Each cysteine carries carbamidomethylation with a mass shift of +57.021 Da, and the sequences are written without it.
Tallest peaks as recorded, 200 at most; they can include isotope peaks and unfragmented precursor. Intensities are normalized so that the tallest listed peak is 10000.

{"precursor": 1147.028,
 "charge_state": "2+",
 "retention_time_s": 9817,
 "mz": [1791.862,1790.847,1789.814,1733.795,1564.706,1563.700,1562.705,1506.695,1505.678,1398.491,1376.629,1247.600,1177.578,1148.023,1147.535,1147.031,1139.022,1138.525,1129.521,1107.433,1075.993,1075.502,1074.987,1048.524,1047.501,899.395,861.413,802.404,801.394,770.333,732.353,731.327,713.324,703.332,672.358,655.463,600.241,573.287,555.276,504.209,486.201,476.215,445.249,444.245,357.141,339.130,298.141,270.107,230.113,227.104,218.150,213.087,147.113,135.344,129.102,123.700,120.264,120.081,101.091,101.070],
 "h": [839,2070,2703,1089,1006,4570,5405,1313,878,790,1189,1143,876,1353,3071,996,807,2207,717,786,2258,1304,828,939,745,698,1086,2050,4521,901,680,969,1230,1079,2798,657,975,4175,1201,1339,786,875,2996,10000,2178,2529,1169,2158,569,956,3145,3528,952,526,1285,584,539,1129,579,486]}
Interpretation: SGPDFGGLGEEAEFVEVEPEAK
Reliability: 99%
Elemental formula: C101H149N23O38
Monoisotopic mass: 2292.0434 Da
Intensity explained: 75%
Measured neutral mass: 2292.041 Da
Order taken from the database: S1-G2, P3-D4, G6-L8, A12-V15, P19-E20
Fragment assignments: immonium F at 120.081, y1-H2O at 129.102, y1 at 147.113, int. PD at 213.087, y2 at 218.150, int. EP at 227.104, int. GPD at 270.107, int. PEA at 298.141, b4-H2O at 339.130, b4 at 357.141, y4 at 444.245, y4 M+1 at 445.249, a5 at 476.215, b5-H2O at 486.201, b5 at 504.209, y5-H2O at 555.276, y5 at 573.287, b7-H2O at 600.241, y6 at 672.358, b8-H2O at 713.324, b8 at 731.327, b9-H2O at 770.333, y7 at 801.394, y7 M+1 at 802.404, b10-H2O at 899.395, y20^2+ at 1074.987, p-NH3^2+ at 1138.525, p-NH3^2+ M+1 at 1139.022, p^2+ at 1147.031, y11 at 1247.600, y12 at 1376.629, y13 at 1505.678, y14 at 1562.705, y14 M+1 at 1563.700, y14 M+2 at 1564.706, y17 at 1789.814

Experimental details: Sample: Homo sapiens. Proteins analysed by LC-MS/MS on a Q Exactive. Sample conditions: method: Q Exactive, LC-MS/MS. Precursors were fragmented using HCD.